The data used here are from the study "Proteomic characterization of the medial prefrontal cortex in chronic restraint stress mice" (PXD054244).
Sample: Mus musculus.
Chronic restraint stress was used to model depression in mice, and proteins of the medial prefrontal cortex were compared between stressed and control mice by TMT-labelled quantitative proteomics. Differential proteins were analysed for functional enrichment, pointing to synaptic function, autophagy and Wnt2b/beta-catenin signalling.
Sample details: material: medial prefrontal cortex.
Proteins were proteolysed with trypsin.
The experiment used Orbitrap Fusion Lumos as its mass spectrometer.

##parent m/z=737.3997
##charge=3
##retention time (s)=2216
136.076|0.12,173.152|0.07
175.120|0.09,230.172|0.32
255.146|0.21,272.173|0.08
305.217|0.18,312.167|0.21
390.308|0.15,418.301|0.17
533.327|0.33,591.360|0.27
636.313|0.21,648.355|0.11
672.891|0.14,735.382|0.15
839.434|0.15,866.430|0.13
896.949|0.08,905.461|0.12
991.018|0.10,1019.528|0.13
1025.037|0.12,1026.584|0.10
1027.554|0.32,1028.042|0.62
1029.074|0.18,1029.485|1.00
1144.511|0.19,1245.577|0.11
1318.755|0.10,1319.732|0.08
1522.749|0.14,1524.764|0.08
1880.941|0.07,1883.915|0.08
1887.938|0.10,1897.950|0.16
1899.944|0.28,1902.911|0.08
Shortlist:
* [+304.2071]-IDK[+304.2071]TDYMVGSYGPR, 0.99
Elemental formula: C86[13C]14H158N20[15N]4O29S; Precursor error: +3.4 ppm; Intensity explained: 54%; Observed mass: 2209.177 Da
Assigned peaks: 136.08 imm. Y | 175.12 y1 | 255.15 y2-NH3 | 272.17 y2 | 305.22 cleaved tag | 312.17 y3-NH3 | 390.31 a1 | 418.30 b1 | 533.33 b2 | 591.36 b5^2+ | 636.31 y6 | 672.89 b6^2+ | 735.38 y7 | 839.43 y12^2+ | 866.43 y8 | 896.95 y13^2+ | 1029.49 y9 | 1144.51 y10 | 1245.58 y11